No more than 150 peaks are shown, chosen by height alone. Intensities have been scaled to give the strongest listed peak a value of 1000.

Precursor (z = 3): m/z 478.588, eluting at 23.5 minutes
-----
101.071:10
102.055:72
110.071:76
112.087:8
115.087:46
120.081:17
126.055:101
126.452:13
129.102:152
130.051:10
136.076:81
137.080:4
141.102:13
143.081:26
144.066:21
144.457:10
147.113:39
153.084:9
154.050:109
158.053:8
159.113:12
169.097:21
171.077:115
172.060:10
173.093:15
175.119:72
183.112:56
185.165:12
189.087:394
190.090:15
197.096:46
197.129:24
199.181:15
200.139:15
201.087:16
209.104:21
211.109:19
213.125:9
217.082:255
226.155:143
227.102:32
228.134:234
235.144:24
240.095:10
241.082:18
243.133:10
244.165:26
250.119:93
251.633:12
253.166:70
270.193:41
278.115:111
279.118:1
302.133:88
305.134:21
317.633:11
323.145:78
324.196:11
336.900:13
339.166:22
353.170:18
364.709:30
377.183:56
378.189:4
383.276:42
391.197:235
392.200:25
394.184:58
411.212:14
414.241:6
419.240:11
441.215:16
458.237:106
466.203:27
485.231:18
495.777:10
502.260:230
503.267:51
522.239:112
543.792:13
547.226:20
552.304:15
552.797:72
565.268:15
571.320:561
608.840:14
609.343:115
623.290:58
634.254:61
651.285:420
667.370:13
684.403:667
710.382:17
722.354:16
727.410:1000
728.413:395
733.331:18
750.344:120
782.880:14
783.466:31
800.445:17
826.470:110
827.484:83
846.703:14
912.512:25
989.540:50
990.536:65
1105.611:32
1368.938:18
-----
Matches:
#1 NAHAQEVLLRPEG	very high
Modifications: none | Molecular formula: C61H100N20O20 | Intensity explained: 33% | Bond coverage: 8 of 12 | Taxon: Sordaria macrospora | Observed mass: 1432.742 Da
Matched peaks:
101.071,Imm-Q
102.055,Imm-E
110.071,Imm-H
112.087,Imm-R-NH3
302.133,y3
305.134,b3-H2O
317.633,b6-NH3++
323.145,b3
383.276,internal LLR
394.184,b4
441.215,y4-NH3
458.237,y4
466.203,internal HAQE
522.239,b5
571.320,y5
623.290,a6
634.254,b6-NH3
651.285,b6
667.370,y6-NH3
684.403,y6
722.354,a7
733.331,b7-NH3
750.344,b7
783.466,y7
912.512,y8

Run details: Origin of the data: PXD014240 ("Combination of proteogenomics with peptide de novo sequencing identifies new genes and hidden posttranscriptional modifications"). Taxon: Sordaria macrospora. Digestion enzyme: trypsin.